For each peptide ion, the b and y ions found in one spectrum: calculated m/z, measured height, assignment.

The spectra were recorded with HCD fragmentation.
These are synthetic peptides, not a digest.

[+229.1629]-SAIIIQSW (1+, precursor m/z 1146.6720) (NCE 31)
317.2022 6 b1
388.2393 27 b2
501.3234 79 b3
614.4075 100 b4
727.4915 51 b5
855.5501 33 b6
942.5822 13 b7

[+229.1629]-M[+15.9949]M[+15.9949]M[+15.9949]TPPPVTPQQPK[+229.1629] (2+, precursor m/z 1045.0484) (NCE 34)
376.2757 6 y1
377.2056 7 b1
473.3285 100 y2
524.2410 2 b2
562.3373 2 y8++
601.3871 10 y3
610.8636 5 y9++
659.3900 20 y10++
671.2764 2 b3
729.4457 2 y4
772.3241 10 b4
826.4984 47 y5
927.5461 14 y6
1123.6672 5 y8
1162.5508 1 b8
1220.7201 7 y9
1263.5985 2 b9
1317.7728 23 y10
1418.8204 1 y11

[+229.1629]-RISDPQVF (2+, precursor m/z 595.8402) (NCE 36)
166.0863 8 y1
265.1547 3 y2
351.2108 100 b4++
386.2713 3 b1
399.7372 8 b5++
463.7665 51 b6++
490.2660 7 y4
513.3007 9 b7++
586.3874 2 b3
701.4144 49 b4
798.4671 3 b5
926.5257 23 b6

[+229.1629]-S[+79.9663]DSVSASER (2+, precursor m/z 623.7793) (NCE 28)
175.1190 67 y1
304.1616 15 y2
391.1936 15 y3
397.1686 24 b1
462.2307 10 y4
512.1955 73 b2
549.2627 36 y5
599.2275 12 b3
648.3311 14 y6
698.2960 12 b4
735.3632 100 y7
850.3901 34 y8
1072.4397 19 b8

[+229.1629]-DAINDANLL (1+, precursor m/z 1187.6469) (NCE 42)
345.1971 100 b1
416.2343 68 b2
529.3184 18 b3
643.3613 12 b4
758.3882 39 b5
829.4253 5 b6
943.4683 3 b7

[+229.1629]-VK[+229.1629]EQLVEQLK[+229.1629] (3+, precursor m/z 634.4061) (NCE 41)
329.2386 17 b1
343.7519 9 b2++
376.2757 62 y1
408.2732 43 b3++
472.3025 100 b4++
489.3598 36 y2
528.8445 45 b5++
578.3787 23 b6++
617.4184 20 y3
642.9000 24 b7++
686.4965 5 b2
706.9293 13 b8++
746.4610 33 y4
786.9899 7 y9++
815.5391 10 b3
845.5294 15 y5
943.5977 15 b4
958.6135 6 y6
1056.6818 9 b5
1155.7501 5 b6
1284.7927 3 b7

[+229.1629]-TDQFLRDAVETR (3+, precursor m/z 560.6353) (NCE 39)
175.1190 40 y1
276.1666 100 y2
331.2179 5 b1
405.2092 6 y3
423.7250 2 y7++
446.2448 55 b2
480.2671 2 y8++
495.7821 7 b6++
504.2776 9 y4
553.2956 31 b7++
553.8013 16 y9++
574.3034 34 b3
575.3148 35 y5
588.8141 23 b8++
617.8306 43 y10++
638.3484 28 b9++
675.3441 4 y11++
690.3417 23 y6
702.8697 56 b10++
721.3718 23 b4
753.3935 9 b11++
834.4559 5 b5

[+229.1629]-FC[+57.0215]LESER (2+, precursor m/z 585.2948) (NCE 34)
175.1190 100 y1
377.2386 24 b1
391.1936 52 y3
520.2361 8 y4
537.2693 36 b2
633.3203 10 y5
650.3533 33 b3
779.3959 73 b4
793.3509 33 y6
866.4280 34 b5
995.4705 57 b6

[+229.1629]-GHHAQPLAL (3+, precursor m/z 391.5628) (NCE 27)
132.1019 19 y1
203.1390 8 y2
281.1584 6 b3++
316.6769 11 b4++
380.7062 100 b5++
424.2506 4 b2
429.2326 18 b6++
485.7747 23 b7++
521.2932 8 b8++
561.3095 3 b3
632.3466 6 b4
760.4052 9 b5